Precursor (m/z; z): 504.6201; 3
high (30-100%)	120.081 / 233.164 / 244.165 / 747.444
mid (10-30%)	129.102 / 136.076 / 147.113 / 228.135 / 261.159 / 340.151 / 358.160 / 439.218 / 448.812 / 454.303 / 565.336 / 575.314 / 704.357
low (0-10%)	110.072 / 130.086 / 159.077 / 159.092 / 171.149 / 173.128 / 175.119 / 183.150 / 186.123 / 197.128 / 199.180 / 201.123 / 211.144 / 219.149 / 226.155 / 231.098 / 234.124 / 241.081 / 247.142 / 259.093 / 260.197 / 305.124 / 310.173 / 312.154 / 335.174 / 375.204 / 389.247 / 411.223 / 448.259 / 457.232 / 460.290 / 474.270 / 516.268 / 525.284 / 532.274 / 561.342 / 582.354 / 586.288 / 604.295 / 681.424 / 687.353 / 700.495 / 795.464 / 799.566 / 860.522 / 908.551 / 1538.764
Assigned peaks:
120.081  immonium F
233.164  internal FL-CO
244.165  y2+
454.303  y4+
261.159  internal FL
129.102  y1-H2O+
565.336  y5-NH3+
228.135  internal LN
358.160  b3+
147.113  y1+
439.218  b4-H2O+
340.151  b3-H2O+
457.232  b4+
130.086  y1-NH3+
259.093  b2+
226.155  y2-H2O+
795.464  y7+
604.295  b5+
681.424  y6+
219.149  internal VF-CO
586.288  b5-H2O+
375.204  internal FLN
211.144  internal PL
247.142  internal VF
474.270  internal VFLN
582.354  y5+
241.081  b2-H2O+
231.098  a2+
183.150  internal PL-CO
908.551  y8+
Top hit: EEVVFLNVQPLPK
Match probability: 99%
Other candidates: none found
PTMs: none; Theoretical neutral mass: 1510.8395 Da; Mass error: -0.7 ppm; Explained intensity: 66%; Backbone bonds with an ion: 10 of 12; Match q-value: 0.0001; From protein: non-specific serine/threonine protein kinase (PSYICH_LOCUS4557, A0A9P0CR31); Protein positions: 8349-8361; Taxon: Psylliodes chrysocephalus; Precursor neutral mass: 1510.838 Da; Order taken from the database: P10-L11

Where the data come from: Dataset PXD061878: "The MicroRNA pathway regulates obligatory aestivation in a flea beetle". Derived from Psylliodes chrysocephalus. Sample conditions: material: whole body, adult females (pool of 4). Enzyme: trypsin. Which instrument and fragmentation? Q Exactive and HCD.